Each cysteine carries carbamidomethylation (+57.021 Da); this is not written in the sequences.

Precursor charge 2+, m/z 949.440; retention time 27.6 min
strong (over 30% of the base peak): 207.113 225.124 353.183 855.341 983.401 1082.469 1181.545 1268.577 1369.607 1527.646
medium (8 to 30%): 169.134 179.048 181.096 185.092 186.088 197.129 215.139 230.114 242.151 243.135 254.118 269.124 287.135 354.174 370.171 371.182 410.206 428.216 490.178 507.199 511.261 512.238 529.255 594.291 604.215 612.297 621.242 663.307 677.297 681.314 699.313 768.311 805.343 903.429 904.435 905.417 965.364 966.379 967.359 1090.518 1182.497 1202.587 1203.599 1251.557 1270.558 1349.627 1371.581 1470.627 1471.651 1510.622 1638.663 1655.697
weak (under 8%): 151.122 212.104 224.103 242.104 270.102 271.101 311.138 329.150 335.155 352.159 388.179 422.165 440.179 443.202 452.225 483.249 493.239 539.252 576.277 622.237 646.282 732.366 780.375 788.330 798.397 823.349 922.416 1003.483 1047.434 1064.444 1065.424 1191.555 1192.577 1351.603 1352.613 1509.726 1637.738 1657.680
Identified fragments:
y1	179.048
y4	507.199
y5	621.242
y6	768.311
y7	855.341
y8	983.401
y9	1082.469
y10	1181.545
y11	1268.577
y12	1369.607
b2	243.135
b4	428.216
b5	529.255
y4-NH3	490.178
y5-NH3	604.215
y8-NH3	966.379
y11-NH3	1251.557
y12-H2O	1351.603
y15-H2O	1637.738
b2-H2O	225.124
b3-H2O	353.183
b4-H2O	410.206
b5-NH3	512.238
b6-H2O	612.297
b8-H2O	798.397
a2	215.139
internal QG	186.088
internal TQ-H2O	212.104
internal TQ	230.114
internal TQG-H2O	269.124
internal TQG	287.135
internal NRGD	443.202
y12-H2O isotope	1352.613
Matches:
1. [+42.0106]-VTQGTTSVVQSFNRGDC 0.80

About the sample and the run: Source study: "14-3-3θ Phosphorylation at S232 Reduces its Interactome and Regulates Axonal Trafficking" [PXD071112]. Biological source: Mus musculus. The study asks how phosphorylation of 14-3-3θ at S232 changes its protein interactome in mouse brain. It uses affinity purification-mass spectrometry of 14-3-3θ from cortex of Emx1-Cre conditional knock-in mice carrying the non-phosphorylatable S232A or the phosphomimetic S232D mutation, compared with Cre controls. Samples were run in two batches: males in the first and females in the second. Recorded for this sample: material: cerebral cortex; genotype: 14-3-3θ S232D knock-in; sex: male; time: 3 months of age; extract: anti-14-3-3θ immunoprecipitation. The digestion used trypsin. Data were collected with HCD fragmentation on LTQ Orbitrap Velos.